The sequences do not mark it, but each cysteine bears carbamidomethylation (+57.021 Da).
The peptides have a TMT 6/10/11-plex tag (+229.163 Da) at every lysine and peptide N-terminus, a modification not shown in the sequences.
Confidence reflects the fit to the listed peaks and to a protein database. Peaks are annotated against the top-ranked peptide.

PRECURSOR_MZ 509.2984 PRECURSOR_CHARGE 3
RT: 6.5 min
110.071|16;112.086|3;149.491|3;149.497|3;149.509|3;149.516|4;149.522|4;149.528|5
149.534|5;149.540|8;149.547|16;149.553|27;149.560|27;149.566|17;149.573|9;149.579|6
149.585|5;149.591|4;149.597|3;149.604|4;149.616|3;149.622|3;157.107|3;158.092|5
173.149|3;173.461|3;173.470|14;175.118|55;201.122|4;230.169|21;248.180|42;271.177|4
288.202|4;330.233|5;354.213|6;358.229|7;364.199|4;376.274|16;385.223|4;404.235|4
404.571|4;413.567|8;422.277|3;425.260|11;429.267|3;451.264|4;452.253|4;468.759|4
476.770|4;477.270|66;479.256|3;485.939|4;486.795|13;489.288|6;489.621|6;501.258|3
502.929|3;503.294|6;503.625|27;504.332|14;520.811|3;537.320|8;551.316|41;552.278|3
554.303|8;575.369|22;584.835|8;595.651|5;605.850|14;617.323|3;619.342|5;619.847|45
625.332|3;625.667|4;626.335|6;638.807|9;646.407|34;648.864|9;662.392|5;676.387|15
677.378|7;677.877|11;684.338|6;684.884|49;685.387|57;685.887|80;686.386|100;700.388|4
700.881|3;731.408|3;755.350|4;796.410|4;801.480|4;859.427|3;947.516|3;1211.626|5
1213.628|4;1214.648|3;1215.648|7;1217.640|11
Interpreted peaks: 110.071 is Imm-H, 112.086 is Imm-R-NH3, 157.107 is y1-H2O, 158.092 is y1-NH3, 175.118 is y1, 230.169 is cleaved tag, 271.177 is y2-NH3, 288.202 is y2, 330.233 is a1, 358.229 is b1, 422.277 is b3++, 425.260 is y3, 486.795 is b4++, 503.294 is precursor-H2O+++, 503.625 is precursor-NH3+++, 520.811 is y6++, 551.316 is b5++, 554.303 is y4, 584.835 is y7++, 619.847 is b6++, 676.387 is b7++
Peptide: QQKEEHLR
Conf.: 0.99
Modifications: only the fixed ones
Chemical formula: C60[13C]8H114N18[15N]2O19
Precursor error: -2.9 ppm
Explained intensity: 25%
Cleavages seen: 7 of 7
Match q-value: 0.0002
Protein: Pre-mRNA-processing protein 45 (CTHT_0061180, G0SF87)
Location: 328-335
Protein's organism: Chaetomium thermophilum

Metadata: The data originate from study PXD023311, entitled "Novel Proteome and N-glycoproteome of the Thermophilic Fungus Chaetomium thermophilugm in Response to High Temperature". Sample source (organism): Thermochaetoides thermophila. The sample: strain: CGMCC 3.17990; material: mycelium; medium: CCM medium; time: 3 days growth; temperature: 30, 50 and 55 °C mixed in one TMT set; fraction: 14. For digestion, trypsin was used. MS instrument: Q Exactive Plus | fragmentation: HCD.